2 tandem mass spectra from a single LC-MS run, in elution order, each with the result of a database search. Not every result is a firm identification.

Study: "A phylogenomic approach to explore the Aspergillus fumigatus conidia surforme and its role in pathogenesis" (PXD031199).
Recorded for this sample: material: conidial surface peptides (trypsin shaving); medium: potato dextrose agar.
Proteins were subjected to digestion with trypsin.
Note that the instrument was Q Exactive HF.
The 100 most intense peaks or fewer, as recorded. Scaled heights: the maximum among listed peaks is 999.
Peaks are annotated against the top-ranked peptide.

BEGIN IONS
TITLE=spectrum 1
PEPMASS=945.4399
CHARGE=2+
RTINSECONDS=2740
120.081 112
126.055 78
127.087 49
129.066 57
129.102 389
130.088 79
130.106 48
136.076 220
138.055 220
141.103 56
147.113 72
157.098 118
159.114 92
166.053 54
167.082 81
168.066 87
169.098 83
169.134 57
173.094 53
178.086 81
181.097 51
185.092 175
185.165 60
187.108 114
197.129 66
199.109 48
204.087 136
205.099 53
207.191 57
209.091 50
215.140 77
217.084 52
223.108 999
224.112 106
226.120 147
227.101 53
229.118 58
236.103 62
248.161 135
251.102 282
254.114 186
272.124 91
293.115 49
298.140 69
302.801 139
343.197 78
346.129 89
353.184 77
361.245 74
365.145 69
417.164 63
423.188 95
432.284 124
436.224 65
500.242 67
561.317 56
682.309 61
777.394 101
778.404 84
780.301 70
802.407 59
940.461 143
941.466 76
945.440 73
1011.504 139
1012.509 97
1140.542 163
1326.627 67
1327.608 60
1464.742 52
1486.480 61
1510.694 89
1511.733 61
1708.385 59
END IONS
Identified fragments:
y1: 147.113
y2: 248.161
y3: 361.245
y4: 432.284
y5: 561.317
y7: 777.394
y8: 940.461
y9: 1011.504
y10: 1140.542
y12: 1326.627
b2: 251.102
y1-H2O: 129.102
y1-NH3: 130.088
a2: 223.108
p++: 945.440
int PSS-H2O: 254.114
int PSS: 272.124
int SEEA: 417.164
immonium Y: 136.076
y1-H2O iso1: 130.106
a2 iso1: 224.112
y7 iso1: 778.404
y8 iso1: 941.466
y9 iso1: 1012.509
Candidates, best first:
#1 SYEPSSVEAYSEEAITK 0.99
Mods: none
Elemental formula: C82H124N18O33
Explained intensity: 50%

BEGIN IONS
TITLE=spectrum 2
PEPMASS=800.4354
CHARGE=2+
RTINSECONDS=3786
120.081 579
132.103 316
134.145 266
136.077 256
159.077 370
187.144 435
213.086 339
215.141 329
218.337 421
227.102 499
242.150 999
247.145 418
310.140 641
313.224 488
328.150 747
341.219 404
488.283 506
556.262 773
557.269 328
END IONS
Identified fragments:
y1: 132.103
b3: 242.150
b4: 341.219
b5: 488.283
a4: 313.224
int TPE-H2O: 310.140
int TPE: 328.150
int PETID: 556.262
immonium F: 120.081
int PETID iso1: 557.269
Candidates, best first:
#1 AGIVFVGPTPETIDAL 0.75